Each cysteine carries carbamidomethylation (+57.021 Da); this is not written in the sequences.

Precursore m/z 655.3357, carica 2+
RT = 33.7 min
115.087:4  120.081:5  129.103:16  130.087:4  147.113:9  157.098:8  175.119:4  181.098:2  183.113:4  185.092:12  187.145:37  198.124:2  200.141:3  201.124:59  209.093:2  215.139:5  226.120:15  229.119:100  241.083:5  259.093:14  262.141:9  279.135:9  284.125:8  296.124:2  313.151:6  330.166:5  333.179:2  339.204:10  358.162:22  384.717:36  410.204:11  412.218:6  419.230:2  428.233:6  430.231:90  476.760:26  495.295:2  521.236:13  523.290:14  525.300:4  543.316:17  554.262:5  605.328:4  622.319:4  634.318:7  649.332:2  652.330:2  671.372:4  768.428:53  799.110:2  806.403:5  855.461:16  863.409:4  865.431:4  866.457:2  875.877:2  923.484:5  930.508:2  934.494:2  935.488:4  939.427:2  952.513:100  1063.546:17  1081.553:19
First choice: VEEPSPQLPADK
Match probability: 99%
Modified residues: none
Molecular formula: C57H92N14O21
Theoretical neutral mass: 1308.6561 Da
Precursor mass error: +0.5 ppm
Cleavages seen: 10 of 11
Neutral mass: 1308.657 Da
Assigned peaks:
mz,ion
147.11,y1
262.14,y2
333.18,y3
430.23,y4
543.32,y5
671.37,y6
768.43,y7
384.72,y7++
855.46,y8
428.23,y8++
952.51,y9
476.76,y9++
1081.55,y10
229.12,b2
358.16,b3
129.10,y1-H2O
130.09,y1-NH3
412.22,y4-H2O
525.30,y5-H2O
419.23,y8-H2O++
935.49,y9-NH3
1063.55,y10-H2O
201.12,a2
330.17,a3
157.10,internal-PS-CO
185.09,internal-PS
198.12,internal-PQ-CO
226.12,internal-PQ
241.08,internal-EE-H2O
259.09,internal-EE
284.13,internal-PAD
313.15,internal-SPQ
339.20,internal-PQL
410.20,internal-PSPQ
523.29,internal-PSPQL
622.32,internal-PQLPAD

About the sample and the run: The sample originates from Homo sapiens. Fragmentation was done with HCD.